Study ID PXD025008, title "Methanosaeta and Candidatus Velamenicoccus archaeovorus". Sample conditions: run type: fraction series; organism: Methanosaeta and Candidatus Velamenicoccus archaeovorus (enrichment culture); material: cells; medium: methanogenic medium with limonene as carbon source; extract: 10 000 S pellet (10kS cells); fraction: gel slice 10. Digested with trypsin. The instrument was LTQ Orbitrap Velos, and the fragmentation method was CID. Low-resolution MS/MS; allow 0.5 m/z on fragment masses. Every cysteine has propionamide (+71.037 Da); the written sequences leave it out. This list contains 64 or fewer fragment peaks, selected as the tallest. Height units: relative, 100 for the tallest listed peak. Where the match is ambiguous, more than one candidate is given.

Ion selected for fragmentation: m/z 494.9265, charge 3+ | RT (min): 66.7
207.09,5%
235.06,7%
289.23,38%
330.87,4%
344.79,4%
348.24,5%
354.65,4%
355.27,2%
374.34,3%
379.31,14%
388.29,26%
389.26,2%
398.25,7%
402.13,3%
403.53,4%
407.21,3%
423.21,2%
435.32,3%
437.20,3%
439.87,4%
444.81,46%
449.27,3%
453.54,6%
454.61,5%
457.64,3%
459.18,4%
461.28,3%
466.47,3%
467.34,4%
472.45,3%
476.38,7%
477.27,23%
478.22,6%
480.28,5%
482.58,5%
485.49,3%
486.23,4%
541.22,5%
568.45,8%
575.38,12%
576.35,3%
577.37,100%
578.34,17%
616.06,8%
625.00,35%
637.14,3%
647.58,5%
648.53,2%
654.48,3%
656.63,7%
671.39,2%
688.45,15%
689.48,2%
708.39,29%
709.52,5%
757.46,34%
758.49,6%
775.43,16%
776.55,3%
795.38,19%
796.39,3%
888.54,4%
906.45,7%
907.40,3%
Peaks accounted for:
207.09: a2
235.06: b2
289.23: y5(2+)
348.24: b3
354.65: y6(2+)
379.31: b7-H2O(2+)
388.29: b7(2+)
398.25: y7(2+)
423.21: y3
444.81: b8-H2O(2+)
461.28: b4
480.28: y4
568.45: y10(2+)
575.38: b5
576.35: b5 isotope
577.37: y5
578.34: y5 isotope
625.00: y11(2+)
688.45: b6
689.48: b6 isotope
708.39: y6
709.52: y6 isotope
757.46: b7-H2O
758.49: b7-H2O isotope
775.43: b7
776.55: b7 isotope
795.38: y7
796.39: y7 isotope
906.45: b8
907.40: b8 isotope
Peptide call: AYIINISMPGFEK (very high, 99%)
Intensity explained: 76% | Cleavages seen: 9 of 12 | Neutral mass: 1481.758 Da | Stretches of unproven order: A1-Y2, F11-K13